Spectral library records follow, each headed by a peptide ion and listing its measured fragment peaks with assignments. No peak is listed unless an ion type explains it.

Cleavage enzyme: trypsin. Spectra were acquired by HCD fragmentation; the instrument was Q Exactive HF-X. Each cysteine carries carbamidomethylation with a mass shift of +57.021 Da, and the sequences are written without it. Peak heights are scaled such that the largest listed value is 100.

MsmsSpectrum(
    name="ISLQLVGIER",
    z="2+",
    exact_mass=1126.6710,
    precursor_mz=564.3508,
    MZ=[101.073,173.131,175.121,183.115,201.126,214.157,242.153,296.201,304.166,329.186,355.239,398.742,417.254,424.262,442.272,474.273,573.343,686.430,797.466,814.489,927.574,1014.607],
    rel=[11,50,19,9,53,6,39,23,8,18,8,11,6,7,21,73,83,100,14,68,37,47],
    label=["imm. Q","a2","y1","b2-H2O","b2","int LQ-CO","int LQ","b3-H2O","y2","int SLQ","int LQL","y7-H2O 2+","y3","b4-H2O","b4","y4","y5","y6","y7-NH3","y7","y8","y9"]
)
How sure: 0.99

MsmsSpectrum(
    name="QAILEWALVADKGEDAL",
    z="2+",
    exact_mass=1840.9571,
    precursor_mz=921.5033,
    MZ=[172.111,200.106,243.137,296.164,313.191,409.252,426.277,538.297,555.322,632.334,724.378,747.364,795.417,812.441,818.399,899.453,912.491,917.469,1030.558,1101.593,1287.671,1416.727,1529.807],
    rel=[20,61,23,20,100,22,15,29,19,26,16,26,21,20,63,20,81,45,36,42,39,19,17],
    label=["a2","b2","int LE","b3-NH3","b3","b4-NH3","b4","b5-NH3","b5","y6","b6-NH3","y7","b7-NH3","b7","y8","y9-H2O","prec-H2O 2+","y9","y10","y11","y12","y13","y14"]
)
How sure: 0.99

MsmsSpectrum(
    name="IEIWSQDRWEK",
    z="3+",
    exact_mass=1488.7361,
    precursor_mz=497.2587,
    MZ=[129.104,130.088,147.115,159.094,215.142,243.137,272.179,300.175,474.737,559.266,567.778,618.346,624.321,679.838,688.843,733.374,861.433,948.467,1134.548],
    rel=[30,15,27,57,100,57,22,18,19,17,60,18,41,17,25,11,11,59,20],
    label=["y1-H2O","y1-NH3","y1","imm. W","a2","b2","int IW-CO","int IW","y7 2+","y8-NH3 2+","y8 2+","y4","y9 2+","y10-H2O 2+","y10 2+","y5","y6","y7","y8"]
)
How sure: 0.99